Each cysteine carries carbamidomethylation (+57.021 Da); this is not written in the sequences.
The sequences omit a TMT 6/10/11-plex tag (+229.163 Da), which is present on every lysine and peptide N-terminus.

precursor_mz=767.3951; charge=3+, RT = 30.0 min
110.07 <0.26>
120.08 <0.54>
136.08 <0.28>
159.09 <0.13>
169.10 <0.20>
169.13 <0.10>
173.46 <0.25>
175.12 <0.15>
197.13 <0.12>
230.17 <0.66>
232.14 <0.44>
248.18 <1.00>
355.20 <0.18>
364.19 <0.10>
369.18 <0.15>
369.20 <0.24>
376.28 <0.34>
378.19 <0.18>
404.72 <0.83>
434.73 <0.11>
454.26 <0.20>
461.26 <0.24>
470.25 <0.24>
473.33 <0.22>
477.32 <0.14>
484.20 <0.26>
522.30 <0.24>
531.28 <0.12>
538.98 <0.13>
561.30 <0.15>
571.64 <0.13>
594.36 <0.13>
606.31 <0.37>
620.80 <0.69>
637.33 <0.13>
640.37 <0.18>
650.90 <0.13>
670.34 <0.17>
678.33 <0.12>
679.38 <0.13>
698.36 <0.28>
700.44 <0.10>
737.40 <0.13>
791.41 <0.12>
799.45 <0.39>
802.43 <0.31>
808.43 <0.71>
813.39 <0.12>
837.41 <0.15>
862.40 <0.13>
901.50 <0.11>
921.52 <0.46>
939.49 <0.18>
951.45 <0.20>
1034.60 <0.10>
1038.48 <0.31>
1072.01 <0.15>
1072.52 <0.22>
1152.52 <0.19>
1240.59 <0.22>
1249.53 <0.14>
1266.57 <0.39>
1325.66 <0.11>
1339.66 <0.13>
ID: HSPWALLNNSNAEDSFLR
Conf.: near certain, 99%
Mass error: +3.8 ppm
Cleavages seen: 12 of 17
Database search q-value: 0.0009
Order not fixed by the main ion series: H1-S2, P3-W4, A12-E13, S15-L17
Assignments:
m/z 175.12: y(1)
m/z 522.30: y(4)
m/z 637.33: y(5)
m/z 837.41: y(7)
m/z 951.45: y(8)
m/z 1038.48: y(9)
m/z 1152.52: y(10)
m/z 1266.57: y(11)
m/z 454.26: b(2)
m/z 737.40: b(4)
m/z 369.20: b(4)++
m/z 808.43: b(5)
m/z 404.72: b(5)++
m/z 921.52: b(6)
m/z 461.26: b(6)++
m/z 1034.60: b(7)
m/z 1249.53: y(11)-NH3
m/z 110.07: H immonium
m/z 120.08: F immonium
m/z 159.09: W immonium
m/z 230.17: cleaved tag

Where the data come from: The sample material stems from Homo sapiens. The sample: material: sperm from semen; clinical group: normal. Proteins were cut into peptides with trypsin. Fragmentation: HCD; instrument: Orbitrap Fusion.